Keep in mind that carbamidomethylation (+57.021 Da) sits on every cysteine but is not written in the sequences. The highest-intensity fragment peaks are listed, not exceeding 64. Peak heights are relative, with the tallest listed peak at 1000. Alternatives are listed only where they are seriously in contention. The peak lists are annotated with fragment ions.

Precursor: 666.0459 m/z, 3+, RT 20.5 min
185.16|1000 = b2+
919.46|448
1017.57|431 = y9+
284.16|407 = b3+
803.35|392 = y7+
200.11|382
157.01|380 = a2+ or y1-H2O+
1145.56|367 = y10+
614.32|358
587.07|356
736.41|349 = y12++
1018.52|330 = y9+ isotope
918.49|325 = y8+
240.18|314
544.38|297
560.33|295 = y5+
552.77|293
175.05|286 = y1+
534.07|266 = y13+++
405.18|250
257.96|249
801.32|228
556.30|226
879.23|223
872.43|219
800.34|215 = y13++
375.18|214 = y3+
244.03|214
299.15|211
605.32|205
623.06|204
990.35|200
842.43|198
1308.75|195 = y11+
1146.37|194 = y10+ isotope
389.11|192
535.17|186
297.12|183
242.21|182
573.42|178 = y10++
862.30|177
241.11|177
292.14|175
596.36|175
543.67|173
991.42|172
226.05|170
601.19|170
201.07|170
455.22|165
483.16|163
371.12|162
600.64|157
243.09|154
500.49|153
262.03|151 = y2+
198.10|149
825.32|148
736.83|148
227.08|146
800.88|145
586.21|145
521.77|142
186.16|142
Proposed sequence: LAVLKYYKVDENGKISR (0.99)
Calculated mass: 1995.1153 Da | Precursor mass error: +0.3 ppm | Bonds covered: 13 of 16 | Organism: Homo sapiens

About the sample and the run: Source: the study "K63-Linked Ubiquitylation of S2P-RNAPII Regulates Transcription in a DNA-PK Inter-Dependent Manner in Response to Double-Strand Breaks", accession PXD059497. The sample analysed here came from Homo sapiens. Recorded for this sample: strain: U2OS; material: cell lysate immunoprecipitate; treatment: neocarzinostatin; time: 2 h; antibody: control IgG; extract: immunoprecipitation, on-bead digestion. Proteins were digested with trypsin. Acquisition: HCD on Orbitrap Fusion Lumos. Expect fragment mass errors of up to 0.5 m/z.